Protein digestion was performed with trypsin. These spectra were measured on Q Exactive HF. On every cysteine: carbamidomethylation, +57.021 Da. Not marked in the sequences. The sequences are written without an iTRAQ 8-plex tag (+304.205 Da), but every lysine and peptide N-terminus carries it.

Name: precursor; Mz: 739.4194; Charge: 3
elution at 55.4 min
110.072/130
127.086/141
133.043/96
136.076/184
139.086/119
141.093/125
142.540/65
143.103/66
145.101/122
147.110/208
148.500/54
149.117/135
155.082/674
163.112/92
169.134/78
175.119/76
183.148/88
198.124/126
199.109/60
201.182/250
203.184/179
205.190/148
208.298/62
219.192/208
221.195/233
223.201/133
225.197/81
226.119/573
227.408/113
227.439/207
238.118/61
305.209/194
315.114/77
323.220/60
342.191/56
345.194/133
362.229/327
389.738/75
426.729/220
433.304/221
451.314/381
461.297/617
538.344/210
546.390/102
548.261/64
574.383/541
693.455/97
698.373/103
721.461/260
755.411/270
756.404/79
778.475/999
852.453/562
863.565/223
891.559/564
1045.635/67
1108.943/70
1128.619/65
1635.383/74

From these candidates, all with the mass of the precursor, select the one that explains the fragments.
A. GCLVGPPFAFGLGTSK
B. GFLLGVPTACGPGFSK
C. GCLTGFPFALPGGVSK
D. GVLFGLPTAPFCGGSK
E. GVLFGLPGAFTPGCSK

GVLFGLPGAFTPGCSK, labeled E. Count of matched b and y ions: 3 for A, 4 for B, 3 for C, 8 for D and 13 for E.

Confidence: 0.99
Peaks accounted for: 778.475 = b5, 155.082 = int. PG, 461.297 = b2, 226.119 = int. PGA, 891.559 = b6, 852.453 = y5, 574.383 = b3, 451.314 = y1, 362.229 = b1, 755.411 = y4, 721.461 = b4, 863.565 = a6, 433.304 = a2, 426.729 = y5^2, 538.344 = y2, 305.209 = whole tag, 127.086 = int. PG-CO, 698.373 = y3, 546.390 = a3, 693.455 = a4, 133.043 = imm. C(cam), 1045.635 = b8